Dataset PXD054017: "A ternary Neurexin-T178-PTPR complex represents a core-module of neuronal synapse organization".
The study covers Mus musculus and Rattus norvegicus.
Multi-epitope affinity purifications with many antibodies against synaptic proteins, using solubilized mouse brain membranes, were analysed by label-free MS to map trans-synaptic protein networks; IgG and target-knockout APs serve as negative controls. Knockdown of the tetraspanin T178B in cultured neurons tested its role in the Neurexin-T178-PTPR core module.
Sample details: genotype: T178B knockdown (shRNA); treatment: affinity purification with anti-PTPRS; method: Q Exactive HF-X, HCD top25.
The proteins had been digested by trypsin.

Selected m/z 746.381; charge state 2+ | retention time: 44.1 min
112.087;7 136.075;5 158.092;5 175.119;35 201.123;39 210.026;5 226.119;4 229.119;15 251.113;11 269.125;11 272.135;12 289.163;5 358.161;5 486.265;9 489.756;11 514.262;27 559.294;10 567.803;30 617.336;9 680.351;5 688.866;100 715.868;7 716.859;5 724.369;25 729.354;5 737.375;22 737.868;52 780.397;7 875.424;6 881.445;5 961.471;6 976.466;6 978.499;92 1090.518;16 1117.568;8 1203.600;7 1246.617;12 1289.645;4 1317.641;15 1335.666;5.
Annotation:
y1 +R 175.119
y2 +N 289.163
y5 +TNL 617.336
y6 +Y 780.397
y7 +T 881.445
y8 +P 978.499
y8^2 489.756
y9^2 +R 567.803
y11^2 +IE 688.866
b2 +DI 229.119
b3 +E 358.161
b4 +R 514.262
b7 +PTY 875.424
b8 +T 976.466
b9 +N 1090.518
b10 +L 1203.600
b11 +N 1317.641
y1-NH3 158.092
y2-NH3 272.135
y8-NH3 961.471
y9-NH3 1117.568
y9-NH3^2 559.294
y10-NH3 1246.617
y11-NH3^2 680.351
a2 201.123
a4 486.265
a11 1289.645
prec-H2O^2 737.375
prec-NH3^2 737.868
R-NH3 immonium 112.087
Y immonium 136.075
ID: DIERPTYTNLNR - 99%
Mods: none
Molecular formula: C63H102N20O22
Calculated monoisotopic mass: 1490.7478 Da
Backbone bonds with an ion: 11 of 11
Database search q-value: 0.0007
Neutral mass: 1490.747 Da
Termini: one end was not made by the enzyme
Residues whose order the peaks leave open: none